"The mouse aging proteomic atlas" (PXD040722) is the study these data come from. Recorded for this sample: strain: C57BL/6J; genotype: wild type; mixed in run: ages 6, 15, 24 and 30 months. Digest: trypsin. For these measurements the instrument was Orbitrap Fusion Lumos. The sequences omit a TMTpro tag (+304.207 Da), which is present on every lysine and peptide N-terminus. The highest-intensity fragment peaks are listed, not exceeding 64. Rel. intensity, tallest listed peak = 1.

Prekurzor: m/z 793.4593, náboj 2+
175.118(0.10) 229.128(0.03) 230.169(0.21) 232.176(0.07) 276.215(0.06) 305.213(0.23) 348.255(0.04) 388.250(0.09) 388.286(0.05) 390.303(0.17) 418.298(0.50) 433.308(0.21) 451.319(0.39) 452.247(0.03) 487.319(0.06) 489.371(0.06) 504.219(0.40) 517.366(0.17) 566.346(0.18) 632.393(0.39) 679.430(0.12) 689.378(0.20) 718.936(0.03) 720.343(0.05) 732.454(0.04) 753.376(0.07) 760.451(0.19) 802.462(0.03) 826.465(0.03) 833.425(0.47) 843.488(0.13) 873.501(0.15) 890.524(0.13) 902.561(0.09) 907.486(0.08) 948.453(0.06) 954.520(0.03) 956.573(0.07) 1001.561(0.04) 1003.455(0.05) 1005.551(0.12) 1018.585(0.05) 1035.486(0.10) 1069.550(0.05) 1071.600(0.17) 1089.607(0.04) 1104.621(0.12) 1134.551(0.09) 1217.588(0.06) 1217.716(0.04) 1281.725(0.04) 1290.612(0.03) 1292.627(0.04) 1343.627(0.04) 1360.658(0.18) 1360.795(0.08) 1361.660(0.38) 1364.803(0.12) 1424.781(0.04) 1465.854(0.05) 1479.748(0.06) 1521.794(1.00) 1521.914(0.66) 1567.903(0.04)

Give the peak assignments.
y_1 +K = 451.319; y_2 +D = 566.346; y_3 +I = 679.430; y_4 +M[Oxidation] = 826.465; y_5 +Q = 954.520; y_6 +D = 1069.550; b_1 +L = 418.298; b_2 +V = 517.366; b_3 +D = 632.393; b_4 +Q = 760.451; b_5 +M[Oxidation] = 907.486; y_1-18 = 433.308; y_5-64 = 890.524; y_6-64 = 1005.551; y_7-64 = 1104.621; b_5-64 = 843.488; b_6-64 = 956.573; b_7-64 = 1071.600; a_1 = 390.303; a_2 = 489.371; a_4 = 732.454; tag ion = 305.213

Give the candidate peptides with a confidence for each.
LVDQM[Oxidation]IDK
How sure: confident

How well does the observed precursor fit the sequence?
Against the calculated m/z of 793.4594, the error is -0.1 ppm.

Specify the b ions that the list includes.
b1, b2, b3, b4 and b5.

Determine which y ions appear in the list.
y1, y2, y3, y4, y5 and y6.

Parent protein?
Protein diaphanous homolog 1 (Diaph1, O08808), residues 455 to 462.